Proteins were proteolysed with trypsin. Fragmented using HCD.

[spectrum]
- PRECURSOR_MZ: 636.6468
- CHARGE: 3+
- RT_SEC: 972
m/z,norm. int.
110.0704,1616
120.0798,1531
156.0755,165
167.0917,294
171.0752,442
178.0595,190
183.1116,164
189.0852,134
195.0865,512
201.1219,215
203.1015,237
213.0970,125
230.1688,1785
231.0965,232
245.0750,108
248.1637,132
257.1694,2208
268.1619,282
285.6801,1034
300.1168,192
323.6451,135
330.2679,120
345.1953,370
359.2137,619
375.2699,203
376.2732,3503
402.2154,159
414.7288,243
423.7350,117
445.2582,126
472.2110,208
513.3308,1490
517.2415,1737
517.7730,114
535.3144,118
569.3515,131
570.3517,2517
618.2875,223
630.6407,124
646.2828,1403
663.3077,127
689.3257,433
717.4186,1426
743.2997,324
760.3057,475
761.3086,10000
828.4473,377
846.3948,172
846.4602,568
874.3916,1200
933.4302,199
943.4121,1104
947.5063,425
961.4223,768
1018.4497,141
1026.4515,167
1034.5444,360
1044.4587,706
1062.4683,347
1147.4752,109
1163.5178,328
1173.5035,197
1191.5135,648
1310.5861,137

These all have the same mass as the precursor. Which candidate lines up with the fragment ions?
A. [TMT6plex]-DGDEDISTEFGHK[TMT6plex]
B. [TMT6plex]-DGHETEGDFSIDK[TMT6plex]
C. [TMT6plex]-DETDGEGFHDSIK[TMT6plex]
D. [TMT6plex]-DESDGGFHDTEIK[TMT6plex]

The answer is A, [TMT6plex]-DGDEDISTEFGHK[TMT6plex].

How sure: 95%
Peaks accounted for: 110.07 (immonium H); 120.08 (immonium F); 167.09 (internal GH-CO); 171.08 (internal ST-H2O); 183.11 (internal IS-H2O); 189.09 (internal ST); 195.09 (internal GH); 201.12 (internal IS); 203.10 (internal TE-CO); 230.17 (tag ion); 231.10 (internal TE); 245.08 (internal DE); 257.17 (y2++); 285.68 (y3++); 345.20 (b1); 359.21 (y4++); 376.27 (y1); 402.22 (b2); 414.73 (y5-H2O++); 423.74 (y5++); 513.33 (y2); 517.24 (b3); 517.77 (y7++); 570.35 (y3); 618.29 (a4); 630.64 (p-H2O+++); 646.28 (b4); 717.42 (y4); 743.30 (b5-H2O); 761.31 (b5); 828.45 (y5-H2O); 846.39 (a6); 846.46 (y5); 874.39 (b6); 933.43 (a7); 943.41 (b7-H2O); 947.51 (y6); 961.42 (b7); 1034.54 (y7); 1044.46 (b8-H2O); 1062.47 (b8); 1163.52 (a9); 1173.50 (b9-H2O); 1191.51 (b9)